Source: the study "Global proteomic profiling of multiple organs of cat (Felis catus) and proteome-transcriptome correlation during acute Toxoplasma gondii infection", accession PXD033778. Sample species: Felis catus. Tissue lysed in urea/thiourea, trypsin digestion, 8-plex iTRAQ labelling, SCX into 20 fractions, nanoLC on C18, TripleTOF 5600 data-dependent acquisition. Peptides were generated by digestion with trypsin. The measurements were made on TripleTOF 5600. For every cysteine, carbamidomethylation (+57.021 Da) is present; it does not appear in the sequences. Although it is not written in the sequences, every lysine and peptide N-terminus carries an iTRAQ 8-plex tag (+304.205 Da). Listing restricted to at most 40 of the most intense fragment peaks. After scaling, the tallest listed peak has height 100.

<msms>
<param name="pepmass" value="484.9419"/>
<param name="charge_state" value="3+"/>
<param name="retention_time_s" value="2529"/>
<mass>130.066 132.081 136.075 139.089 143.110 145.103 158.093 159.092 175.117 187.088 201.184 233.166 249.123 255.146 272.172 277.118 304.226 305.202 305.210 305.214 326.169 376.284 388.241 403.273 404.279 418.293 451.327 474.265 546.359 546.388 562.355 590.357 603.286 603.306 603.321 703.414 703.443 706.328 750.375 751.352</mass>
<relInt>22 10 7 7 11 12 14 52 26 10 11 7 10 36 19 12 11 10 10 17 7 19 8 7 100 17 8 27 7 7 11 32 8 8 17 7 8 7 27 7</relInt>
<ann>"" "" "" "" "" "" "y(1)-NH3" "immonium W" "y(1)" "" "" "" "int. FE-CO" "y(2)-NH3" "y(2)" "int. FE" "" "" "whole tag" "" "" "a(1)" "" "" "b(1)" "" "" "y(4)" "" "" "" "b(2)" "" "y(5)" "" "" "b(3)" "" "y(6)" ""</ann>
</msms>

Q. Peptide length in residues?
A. Length: 9 residues.

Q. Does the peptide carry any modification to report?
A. No.

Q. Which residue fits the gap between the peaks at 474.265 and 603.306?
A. The interval measures 129.041 and matches glutamate (E), residue mass 129.043.

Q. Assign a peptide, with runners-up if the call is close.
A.
1. VWLFETTPR (high)